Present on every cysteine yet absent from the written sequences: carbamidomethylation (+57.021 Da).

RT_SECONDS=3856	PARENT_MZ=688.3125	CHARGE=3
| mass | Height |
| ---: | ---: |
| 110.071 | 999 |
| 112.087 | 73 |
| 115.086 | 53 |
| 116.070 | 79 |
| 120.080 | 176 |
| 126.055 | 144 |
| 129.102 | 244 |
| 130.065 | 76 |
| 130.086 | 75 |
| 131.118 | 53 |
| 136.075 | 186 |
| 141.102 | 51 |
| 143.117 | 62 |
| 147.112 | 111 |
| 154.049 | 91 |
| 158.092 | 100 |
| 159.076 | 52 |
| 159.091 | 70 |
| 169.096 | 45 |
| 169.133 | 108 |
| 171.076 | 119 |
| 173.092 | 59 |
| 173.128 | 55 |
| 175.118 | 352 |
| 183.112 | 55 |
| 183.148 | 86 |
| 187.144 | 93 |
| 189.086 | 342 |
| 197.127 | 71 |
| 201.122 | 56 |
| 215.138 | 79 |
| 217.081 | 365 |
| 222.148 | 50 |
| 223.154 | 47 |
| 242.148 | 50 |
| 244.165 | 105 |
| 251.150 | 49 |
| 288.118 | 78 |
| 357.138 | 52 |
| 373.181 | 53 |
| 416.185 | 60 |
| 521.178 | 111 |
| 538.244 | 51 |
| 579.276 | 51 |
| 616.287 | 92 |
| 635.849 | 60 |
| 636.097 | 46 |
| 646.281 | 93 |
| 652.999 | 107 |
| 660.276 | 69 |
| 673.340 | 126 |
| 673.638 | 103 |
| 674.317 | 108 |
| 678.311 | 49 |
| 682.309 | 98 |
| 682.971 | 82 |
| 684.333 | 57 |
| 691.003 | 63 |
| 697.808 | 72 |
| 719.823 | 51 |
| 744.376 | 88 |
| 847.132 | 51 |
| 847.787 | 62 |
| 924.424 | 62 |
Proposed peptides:
1) SEASLHPVLMSEAPWNTR with a calcium ion in place of two protons (+37.947 Da) (unlocalised) (confidence 0.40)
Observed mass: 2061.916 Da
Fragment assignments:
110.071: imm H
112.087: imm R-NH3
141.102: internal-AP-CO
158.092: y1-NH3
159.076: internal-AS
159.091: imm W
169.096: internal-AP
169.133: internal-PV-CO
173.128: internal-SL-CO
175.118: y1
183.112: internal-SL-H2O
189.086: a2
197.127: internal-PV
201.122: internal-SL
217.081: b2
223.154: internal-LH-CO
251.150: internal-LH
288.118: b3
357.138: b4-H2O
373.181: y3-NH3
616.287: y16+++
660.276: b12++
673.340: y5
682.309: prec-H2O+++
719.823: y12++
744.376: y6

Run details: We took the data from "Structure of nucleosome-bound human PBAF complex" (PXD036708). Source species: Homo sapiens. Experimental condition: strain: Expi293F; material: purified recombinant PBAF complex bound to acetylated nucleosome; treatment: DSS cross-linking with ADP-BeF3. Protease: trypsin. Data were collected with HCD fragmentation on Q Exactive.